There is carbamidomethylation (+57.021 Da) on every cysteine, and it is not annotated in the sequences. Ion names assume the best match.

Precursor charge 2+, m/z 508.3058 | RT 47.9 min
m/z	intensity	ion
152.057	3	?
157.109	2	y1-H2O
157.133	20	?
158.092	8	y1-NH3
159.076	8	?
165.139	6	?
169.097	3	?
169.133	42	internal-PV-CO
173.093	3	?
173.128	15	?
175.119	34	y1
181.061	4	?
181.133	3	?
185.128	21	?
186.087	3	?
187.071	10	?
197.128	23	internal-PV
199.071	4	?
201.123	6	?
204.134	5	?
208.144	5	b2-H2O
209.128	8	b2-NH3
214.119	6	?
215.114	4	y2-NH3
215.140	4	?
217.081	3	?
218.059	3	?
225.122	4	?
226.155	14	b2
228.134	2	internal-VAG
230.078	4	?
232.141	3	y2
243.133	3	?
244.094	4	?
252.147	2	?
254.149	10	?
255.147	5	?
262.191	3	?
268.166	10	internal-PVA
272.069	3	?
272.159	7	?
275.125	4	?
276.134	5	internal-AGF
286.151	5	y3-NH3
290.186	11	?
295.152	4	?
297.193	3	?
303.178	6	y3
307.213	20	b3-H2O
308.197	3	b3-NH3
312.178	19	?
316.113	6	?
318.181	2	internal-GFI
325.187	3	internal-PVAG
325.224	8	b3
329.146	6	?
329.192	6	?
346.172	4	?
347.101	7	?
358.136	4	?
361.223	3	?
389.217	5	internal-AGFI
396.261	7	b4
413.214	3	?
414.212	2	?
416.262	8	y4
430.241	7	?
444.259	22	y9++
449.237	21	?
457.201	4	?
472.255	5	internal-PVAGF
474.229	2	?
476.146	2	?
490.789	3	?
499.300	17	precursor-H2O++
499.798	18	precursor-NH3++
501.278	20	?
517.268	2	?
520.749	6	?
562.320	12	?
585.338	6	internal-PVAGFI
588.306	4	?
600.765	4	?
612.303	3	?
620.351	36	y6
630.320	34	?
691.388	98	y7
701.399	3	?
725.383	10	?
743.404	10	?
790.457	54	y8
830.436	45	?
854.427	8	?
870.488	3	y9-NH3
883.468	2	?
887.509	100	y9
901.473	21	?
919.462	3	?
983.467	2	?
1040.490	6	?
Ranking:
* KPVAGFIAGR (confidence 0.99)
Monoisotopic mass: 1014.5974 Da; Intensity explained: 54%; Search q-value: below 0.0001; Organism: Ruegeria pomeroyi; Neutral mass: 1014.597 Da; Residues the ladder does not order: G5-F6
Probably mixed in: IASIEATGPR, 2+, precursor 507.78. Ions: b2 185.128, b3 272.159, y3 329.192, y4 430.241, y5 501.278, y6 630.320, y7 743.404, y8 830.436, y9 901.473

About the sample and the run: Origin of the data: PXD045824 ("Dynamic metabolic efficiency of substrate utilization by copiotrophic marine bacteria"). Organisms in this study: Alteromonas macleodii and Ruegeria pomeroyi DSS-3. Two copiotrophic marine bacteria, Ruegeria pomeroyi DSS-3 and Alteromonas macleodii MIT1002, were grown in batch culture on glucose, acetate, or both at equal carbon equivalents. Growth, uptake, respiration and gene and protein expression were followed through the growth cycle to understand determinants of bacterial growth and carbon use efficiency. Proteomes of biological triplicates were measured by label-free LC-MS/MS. Experimental condition: strain: DSS-3; material: cells; medium: glucose + acetate. The digesting enzyme was trypsin. The mass spectrometer used for acquisition was Orbitrap Fusion.